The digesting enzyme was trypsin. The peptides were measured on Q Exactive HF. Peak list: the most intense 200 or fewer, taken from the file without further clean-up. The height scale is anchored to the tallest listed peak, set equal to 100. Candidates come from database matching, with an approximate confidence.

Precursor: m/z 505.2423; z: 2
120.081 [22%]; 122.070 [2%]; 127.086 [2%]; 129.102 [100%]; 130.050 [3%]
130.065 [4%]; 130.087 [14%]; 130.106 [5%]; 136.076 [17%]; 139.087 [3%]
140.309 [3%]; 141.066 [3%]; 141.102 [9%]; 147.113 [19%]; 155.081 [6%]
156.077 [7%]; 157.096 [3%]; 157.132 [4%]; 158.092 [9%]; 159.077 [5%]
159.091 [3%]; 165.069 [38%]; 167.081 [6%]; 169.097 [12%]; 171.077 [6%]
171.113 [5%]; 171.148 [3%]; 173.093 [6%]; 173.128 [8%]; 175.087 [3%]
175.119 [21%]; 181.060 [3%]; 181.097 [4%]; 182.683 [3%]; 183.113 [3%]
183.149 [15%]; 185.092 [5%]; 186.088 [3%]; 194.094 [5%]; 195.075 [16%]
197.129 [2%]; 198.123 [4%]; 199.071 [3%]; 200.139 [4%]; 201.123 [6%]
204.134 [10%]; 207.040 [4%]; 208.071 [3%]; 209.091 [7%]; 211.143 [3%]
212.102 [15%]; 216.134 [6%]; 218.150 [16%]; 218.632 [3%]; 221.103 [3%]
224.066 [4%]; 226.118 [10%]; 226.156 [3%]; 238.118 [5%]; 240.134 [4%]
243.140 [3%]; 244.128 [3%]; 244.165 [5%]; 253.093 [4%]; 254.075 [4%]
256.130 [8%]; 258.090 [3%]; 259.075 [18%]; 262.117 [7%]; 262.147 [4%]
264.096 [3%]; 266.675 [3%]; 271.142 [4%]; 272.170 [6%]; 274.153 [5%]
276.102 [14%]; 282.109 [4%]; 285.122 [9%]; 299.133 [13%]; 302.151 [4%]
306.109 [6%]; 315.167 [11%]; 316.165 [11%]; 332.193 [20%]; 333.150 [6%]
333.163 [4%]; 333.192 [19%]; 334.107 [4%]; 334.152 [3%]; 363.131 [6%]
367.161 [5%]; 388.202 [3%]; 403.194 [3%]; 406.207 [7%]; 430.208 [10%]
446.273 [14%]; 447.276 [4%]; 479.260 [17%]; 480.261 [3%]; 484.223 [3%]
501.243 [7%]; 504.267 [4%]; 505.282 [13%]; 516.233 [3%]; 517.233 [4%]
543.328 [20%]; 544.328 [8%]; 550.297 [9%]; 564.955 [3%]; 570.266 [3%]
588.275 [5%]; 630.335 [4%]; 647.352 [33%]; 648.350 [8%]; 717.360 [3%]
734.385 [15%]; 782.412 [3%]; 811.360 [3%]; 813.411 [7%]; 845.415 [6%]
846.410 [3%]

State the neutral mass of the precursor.
By the relation M = (m/z − 1.00728) × 2, M is 1008.470 Da.

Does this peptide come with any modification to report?
Modified: yes (oxidation on M1).

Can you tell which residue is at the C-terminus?
K = lysine.

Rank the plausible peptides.
M[Oxidation]QSPAFNAK - firm, 99%

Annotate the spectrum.
147.113: y1; 218.150: y2; 332.193: y3; 479.260: y4; 240.134: y4^2+; 550.297: y5; 647.352: y6; 734.385: y7; 276.102: b2; 363.131: b3; 129.102: y1-H2O; 130.087: y1-NH3; 200.139: y2-H2O; 201.123: y2-NH3; 315.167: y3-NH3; 630.335: y6-NH3; 717.360: y7-NH3; 845.415: y8-NH3; 212.102: b2-CH4SO; 258.090: b2-H2O; 259.075: b2-NH3; 299.133: b3-CH4SO; 238.118: int. SPA-H2O; 256.130: int. SPA; 316.165: int. PAF; 430.208: int. PAFN; 501.243: int. PAFNA; 120.081: imm F; 480.261: y4 iso1; 648.350: y6 iso1

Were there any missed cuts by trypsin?
It has none.

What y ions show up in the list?
y1, y2, y3, y4, y5, y6 and y7.

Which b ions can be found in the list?
b2 and b3.